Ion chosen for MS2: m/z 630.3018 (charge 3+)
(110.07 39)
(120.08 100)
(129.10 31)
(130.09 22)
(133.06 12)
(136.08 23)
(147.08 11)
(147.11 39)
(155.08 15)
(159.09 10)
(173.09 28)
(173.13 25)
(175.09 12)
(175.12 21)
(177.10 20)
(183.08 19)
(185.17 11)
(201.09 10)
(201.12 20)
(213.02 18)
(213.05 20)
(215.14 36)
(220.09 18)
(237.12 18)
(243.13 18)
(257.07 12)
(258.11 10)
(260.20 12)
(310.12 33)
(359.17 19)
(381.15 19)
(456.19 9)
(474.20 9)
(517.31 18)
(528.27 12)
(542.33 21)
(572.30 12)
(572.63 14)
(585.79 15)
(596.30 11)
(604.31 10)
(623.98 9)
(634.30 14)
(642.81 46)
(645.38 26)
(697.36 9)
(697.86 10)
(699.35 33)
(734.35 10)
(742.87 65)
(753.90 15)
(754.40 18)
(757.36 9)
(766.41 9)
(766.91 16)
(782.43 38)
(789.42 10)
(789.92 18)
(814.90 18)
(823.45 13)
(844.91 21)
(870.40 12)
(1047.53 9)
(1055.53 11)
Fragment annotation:
y1	175.12
y5	517.31
y7	782.43
y9	1055.53
y9++	528.27
y10++	585.79
y11++	642.81
y12++	699.35
y13++	742.87
y15++	844.91
b2	201.09
b3	258.11
y11-NH3++	634.30
y13-NH3++	734.35
b2-H2O	183.08
b5-H2O	474.20
a2	173.09
SL-CO internal	173.13
SL internal	201.12
imm. H	110.07
imm. F	120.08
Peptide call: EAGFSLNDC(+57.02)IHQSLAAR [99%]
Modified residues: carbamidomethylation on C9
Formula: C79H125N25O27S
Theoretical neutral mass: 1887.8897 Da
Mass error: -3.3 ppm
Share of listed intensity explained: 44%
Backbone bonds with an ion: 10 of 16
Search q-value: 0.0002
From protein: calpain-2 (capn2a, Q5BLH5)
Protein's organism: Danio rerio
Measured neutral mass: 1887.884 Da
Residues whose order the peaks leave open: E1-A2, C9-I10, H11-Q12, S13-A16

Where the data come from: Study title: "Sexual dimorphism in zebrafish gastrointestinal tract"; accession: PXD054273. The sample comes from Danio rerio. Sample details: material: gastrointestinal tract. Proteins were digested with trypsin. Spectra were acquired by HCD fragmentation; the instrument was Q Exactive HF.